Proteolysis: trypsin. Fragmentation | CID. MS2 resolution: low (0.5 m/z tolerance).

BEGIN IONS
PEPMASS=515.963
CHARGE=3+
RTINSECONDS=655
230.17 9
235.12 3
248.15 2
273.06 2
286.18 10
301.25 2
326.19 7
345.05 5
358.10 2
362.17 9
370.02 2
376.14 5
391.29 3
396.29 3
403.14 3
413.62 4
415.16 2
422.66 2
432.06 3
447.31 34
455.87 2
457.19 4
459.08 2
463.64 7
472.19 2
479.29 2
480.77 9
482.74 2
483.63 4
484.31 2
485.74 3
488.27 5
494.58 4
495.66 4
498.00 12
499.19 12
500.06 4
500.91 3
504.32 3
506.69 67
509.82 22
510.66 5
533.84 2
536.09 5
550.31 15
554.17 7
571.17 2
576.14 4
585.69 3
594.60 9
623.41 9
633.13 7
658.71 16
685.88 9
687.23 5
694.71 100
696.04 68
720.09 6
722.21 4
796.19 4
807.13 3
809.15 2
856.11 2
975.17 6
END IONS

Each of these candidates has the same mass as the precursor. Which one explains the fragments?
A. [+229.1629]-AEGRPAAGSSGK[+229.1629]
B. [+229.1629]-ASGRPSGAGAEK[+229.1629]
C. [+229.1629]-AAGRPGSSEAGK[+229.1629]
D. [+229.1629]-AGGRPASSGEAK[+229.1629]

[+229.1629]-AGGRPASSGEAK[+229.1629] (D).

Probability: 0.99
Fragment ions:
286.18: b4 2+
370.02: b6 2+
376.14: y1
413.62: b7 2+
447.31: y2
457.19: b8 2+
485.74: b9 2+
488.27: y8 2+
509.82: precursor-H2O 3+
550.31: b10 2+
571.17: b4
576.14: y3
594.60: y10 2+
623.41: y11 2+
633.13: y4
720.09: y5
807.13: y6
975.17: y8